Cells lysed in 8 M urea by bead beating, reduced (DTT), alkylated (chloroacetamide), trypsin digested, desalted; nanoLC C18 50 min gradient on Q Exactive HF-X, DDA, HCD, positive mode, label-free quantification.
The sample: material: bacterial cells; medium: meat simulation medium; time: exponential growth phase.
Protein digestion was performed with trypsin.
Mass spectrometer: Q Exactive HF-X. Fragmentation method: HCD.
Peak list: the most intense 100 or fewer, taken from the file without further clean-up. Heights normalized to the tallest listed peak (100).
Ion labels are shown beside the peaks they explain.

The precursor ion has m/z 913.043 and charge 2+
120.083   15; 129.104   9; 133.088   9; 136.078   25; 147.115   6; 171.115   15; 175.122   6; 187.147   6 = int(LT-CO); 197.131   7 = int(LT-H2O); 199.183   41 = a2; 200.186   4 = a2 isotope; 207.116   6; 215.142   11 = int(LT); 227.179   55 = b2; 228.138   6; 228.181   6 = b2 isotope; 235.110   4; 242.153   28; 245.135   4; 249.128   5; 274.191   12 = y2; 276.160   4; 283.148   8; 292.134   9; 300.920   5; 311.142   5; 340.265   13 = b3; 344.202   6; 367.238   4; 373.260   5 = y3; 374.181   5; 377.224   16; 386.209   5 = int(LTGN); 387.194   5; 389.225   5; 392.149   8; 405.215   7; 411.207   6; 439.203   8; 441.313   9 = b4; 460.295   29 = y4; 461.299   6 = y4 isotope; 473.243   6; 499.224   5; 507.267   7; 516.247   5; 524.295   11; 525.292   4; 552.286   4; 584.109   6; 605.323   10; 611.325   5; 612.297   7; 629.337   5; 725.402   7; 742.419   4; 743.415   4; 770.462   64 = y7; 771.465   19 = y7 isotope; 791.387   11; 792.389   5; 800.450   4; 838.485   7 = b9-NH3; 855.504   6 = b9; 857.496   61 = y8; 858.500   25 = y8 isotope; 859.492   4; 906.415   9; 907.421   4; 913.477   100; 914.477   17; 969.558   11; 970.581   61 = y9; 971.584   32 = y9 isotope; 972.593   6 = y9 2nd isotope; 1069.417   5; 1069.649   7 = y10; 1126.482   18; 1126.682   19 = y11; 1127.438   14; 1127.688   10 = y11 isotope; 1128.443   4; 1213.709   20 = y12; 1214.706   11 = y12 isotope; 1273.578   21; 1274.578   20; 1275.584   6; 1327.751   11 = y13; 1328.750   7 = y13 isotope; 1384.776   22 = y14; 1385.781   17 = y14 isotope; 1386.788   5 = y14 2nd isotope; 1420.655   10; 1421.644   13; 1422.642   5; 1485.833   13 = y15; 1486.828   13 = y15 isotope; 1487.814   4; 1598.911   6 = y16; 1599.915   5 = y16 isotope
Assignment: LILTGNSGVLSPNVSVRV
Estimated confidence: 99%
Alternative assignments: none in contention
Molecular formula: C80H141N23O25 | Monoisotopic mass: 1824.0469 Da | Share of listed intensity explained: 52% | Cleavages seen: 13 of 17 | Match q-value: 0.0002 | Observed mass: 1824.071 Da | Stretches of unproven order: P12-V14, R17-V18
Probably mixed in: LGAYFFGYDGESLEEK/2 at m/z 912.93, with y1 at 147.115, b2 at 171.115, b3 at 242.153, y2 at 276.160, b5 at 552.286, y5 at 605.323, y7 at 791.387, y8 at 906.415, y11 at 1273.578, b13 at 1420.655